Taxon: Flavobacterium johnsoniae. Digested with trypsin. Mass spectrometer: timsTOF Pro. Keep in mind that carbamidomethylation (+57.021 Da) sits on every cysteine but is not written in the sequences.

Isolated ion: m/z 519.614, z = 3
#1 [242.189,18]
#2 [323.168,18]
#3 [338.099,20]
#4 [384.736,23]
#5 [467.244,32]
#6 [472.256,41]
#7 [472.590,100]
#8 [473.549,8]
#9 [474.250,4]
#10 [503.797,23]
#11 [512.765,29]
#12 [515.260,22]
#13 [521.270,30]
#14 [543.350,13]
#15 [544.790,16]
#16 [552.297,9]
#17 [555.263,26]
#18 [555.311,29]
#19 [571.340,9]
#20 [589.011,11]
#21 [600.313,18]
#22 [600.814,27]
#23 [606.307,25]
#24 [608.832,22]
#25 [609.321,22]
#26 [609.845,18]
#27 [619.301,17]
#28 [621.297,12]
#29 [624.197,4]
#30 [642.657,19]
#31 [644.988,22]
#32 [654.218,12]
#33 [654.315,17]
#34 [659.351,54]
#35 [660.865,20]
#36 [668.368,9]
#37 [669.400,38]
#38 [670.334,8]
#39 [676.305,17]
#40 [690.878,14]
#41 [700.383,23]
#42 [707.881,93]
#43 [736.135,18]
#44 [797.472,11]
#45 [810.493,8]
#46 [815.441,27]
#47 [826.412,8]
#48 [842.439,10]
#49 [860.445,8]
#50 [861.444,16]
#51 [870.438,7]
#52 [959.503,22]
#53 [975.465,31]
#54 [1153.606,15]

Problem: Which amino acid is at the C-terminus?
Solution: R, arginine.

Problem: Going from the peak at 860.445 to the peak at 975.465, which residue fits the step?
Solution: For a gap of 115.020, the match is aspartate (D), with residue mass 115.027.

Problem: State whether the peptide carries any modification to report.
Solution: No, none.

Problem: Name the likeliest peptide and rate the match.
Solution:
1. AAPTLKDLQDELSR, 0.99

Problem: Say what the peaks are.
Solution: 323.168 = b4-H2O; 472.256 = y12(3+); 552.297 = y9(2+); 555.311 = int(PTLKD); 600.313 = y10-NH3(2+); 608.832 = y10(2+); 619.301 = y5; 659.351 = y11(2+); 707.881 = y12(2+); 842.439 = y7-H2O; 860.445 = y7; 975.465 = y8